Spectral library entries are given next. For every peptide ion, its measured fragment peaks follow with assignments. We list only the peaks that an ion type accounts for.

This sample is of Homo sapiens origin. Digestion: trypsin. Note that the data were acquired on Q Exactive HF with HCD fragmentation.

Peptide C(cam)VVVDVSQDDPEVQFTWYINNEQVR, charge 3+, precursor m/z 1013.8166
```
133.043 [23] (a1);
136.076 [20] (imm(Y));
159.092 [79] (imm(W));
175.119 [36] (y1);
216.098 [14] (internal-SQ);
227.103 [46] (internal-PE);
232.112 [68] (a2);
260.107 [79] (b2);
274.187 [13] (y2);
359.176 [100] (b3);
458.243 [20] (b4);
573.270 [43] (b5);
645.334 [22] (y5);
672.339 [45] (b6);
759.377 [88] (b7);
872.460 [69] (y7);
1035.527 [65] (y8);
1117.485 [21] (b10);
1221.602 [47] (y9);
1222.600 [48] (y9 isotope);
1322.640 [39] (y10)
```
Assignment confidence: 99%

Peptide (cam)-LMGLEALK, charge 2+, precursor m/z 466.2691
```
130.087 [4] (y1-NH3);
143.118 [100] (a1);
147.113 [11] (y1);
171.113 [6] (b1);
201.088 [3] (internal-EA);
242.187 [2] (y2-H2O);
260.198 [9] (y2);
274.159 [10] (a2);
300.156 [6] (internal-GLE);
302.154 [5] (b2);
314.173 [3] (internal-LEA);
331.235 [11] (y3);
359.176 [4] (b3);
371.194 [17] (internal-GLEA);
442.269 [1] (y4-H2O);
460.278 [6] (y4);
573.366 [3] (y5);
630.384 [61] (y6);
761.425 [34] (y7)
```
Assignment confidence: 90%